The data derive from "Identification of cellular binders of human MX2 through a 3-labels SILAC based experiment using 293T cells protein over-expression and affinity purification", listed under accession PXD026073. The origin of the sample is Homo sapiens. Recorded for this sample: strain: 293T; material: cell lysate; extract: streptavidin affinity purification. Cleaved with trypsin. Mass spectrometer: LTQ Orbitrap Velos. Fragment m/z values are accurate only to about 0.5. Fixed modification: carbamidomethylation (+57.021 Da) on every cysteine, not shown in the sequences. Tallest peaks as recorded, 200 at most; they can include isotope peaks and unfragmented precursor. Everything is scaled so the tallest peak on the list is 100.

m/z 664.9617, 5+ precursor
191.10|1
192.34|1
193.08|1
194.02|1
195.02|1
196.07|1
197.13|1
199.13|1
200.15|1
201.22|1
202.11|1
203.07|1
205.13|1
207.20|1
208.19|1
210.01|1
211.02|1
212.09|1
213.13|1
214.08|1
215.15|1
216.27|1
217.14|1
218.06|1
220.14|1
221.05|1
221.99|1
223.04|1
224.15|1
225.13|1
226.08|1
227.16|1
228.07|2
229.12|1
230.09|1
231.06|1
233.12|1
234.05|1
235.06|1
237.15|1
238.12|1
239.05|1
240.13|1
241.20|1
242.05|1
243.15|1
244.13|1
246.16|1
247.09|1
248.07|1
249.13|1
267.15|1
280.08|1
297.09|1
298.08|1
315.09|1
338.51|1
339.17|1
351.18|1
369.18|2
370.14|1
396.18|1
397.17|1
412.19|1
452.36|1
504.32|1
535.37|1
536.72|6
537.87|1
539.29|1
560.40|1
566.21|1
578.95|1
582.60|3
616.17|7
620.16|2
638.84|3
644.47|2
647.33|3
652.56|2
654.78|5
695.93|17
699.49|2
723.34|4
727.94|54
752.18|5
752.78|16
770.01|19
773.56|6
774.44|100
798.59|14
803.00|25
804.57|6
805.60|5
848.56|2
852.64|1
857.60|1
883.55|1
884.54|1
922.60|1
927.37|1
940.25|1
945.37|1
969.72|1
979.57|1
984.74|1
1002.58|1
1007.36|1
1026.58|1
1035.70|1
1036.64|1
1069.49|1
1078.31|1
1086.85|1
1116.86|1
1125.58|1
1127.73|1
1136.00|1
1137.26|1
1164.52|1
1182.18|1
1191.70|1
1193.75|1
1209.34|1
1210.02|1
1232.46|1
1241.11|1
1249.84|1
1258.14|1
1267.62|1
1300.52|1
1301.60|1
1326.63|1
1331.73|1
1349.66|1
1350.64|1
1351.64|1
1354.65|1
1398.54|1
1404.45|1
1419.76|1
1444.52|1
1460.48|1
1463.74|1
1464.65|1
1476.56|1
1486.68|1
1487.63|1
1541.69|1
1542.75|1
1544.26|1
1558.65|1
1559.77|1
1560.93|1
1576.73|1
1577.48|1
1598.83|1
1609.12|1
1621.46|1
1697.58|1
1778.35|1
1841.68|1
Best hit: LNSVQSSER[Label:13C(6)]PLFLVHPIEGSTTVFHSLASR[Label:13C(6)]
P(correct): 60%
Observed mass: 3319.772 Da
Peaks accounted for: 804.57 y15^2; 536.72 y15^3; 582.60 y16^3